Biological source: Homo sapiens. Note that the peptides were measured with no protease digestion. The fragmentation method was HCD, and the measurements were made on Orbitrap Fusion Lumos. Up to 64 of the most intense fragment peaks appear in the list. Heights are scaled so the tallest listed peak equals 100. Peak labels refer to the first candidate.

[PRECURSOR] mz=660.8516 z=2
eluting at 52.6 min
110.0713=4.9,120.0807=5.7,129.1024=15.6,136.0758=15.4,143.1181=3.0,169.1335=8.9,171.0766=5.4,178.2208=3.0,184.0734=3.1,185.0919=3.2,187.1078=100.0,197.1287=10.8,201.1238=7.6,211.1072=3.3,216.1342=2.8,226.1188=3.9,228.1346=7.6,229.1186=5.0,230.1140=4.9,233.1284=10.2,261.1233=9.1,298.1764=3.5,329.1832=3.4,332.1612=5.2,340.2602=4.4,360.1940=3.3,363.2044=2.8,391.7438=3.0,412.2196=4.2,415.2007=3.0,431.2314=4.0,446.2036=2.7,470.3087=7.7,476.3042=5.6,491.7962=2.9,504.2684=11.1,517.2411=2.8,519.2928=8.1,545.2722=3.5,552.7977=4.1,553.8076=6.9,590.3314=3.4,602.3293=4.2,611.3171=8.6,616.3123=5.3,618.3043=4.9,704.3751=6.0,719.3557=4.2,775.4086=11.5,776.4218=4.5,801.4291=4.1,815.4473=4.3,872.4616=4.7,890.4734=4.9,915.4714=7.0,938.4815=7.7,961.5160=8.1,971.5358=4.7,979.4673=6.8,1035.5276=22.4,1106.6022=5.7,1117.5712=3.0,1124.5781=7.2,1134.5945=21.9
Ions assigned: 187.1078 is y2 +PA, 776.4218 is y8, 890.4734 is y9 +N, 961.5160 is y10 +A, 1124.5781 is y11 +Y, 611.3171 is y12^2 +P, 197.1287 is b2 +VP, 360.1940 is b3 +Y, 431.2314 is b4 +A, 545.2722 is b5 +N, 616.3123 is b6 +A, 801.4291 is b8 +KG, 971.5358 is b10 +IG, 1134.5945 is b11 +Y, 332.1612 is y3-H2O, 1117.5712 is b11-NH3, 169.1335 is a2, 1106.6022 is a11, 228.1346 is int. GIG, 233.1284 is int. PY-CO, 261.1233 is int. PY, 446.2036 is int. PYAN, 517.2411 is int. PYANA, 136.0758 is imm. Y
Proposed peptides: {"VPYANAKGIGYPA": "firm"}
Modified residues: none
Elemental formula: C62H93N15O17
Mass error: +1.0 ppm
Explained intensity: 53%
Cleavages seen: 9 of 12
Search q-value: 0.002
Source protein: Myelin-associated neurite-outgrowth inhibitor (FAM168B, A1KXE4)
Location: 12-24
Protein's organism: Homo sapiens
Observed mass: 1319.689 Da
Residues whose order the peaks leave open: K7-G8, I9-G10, P12-A13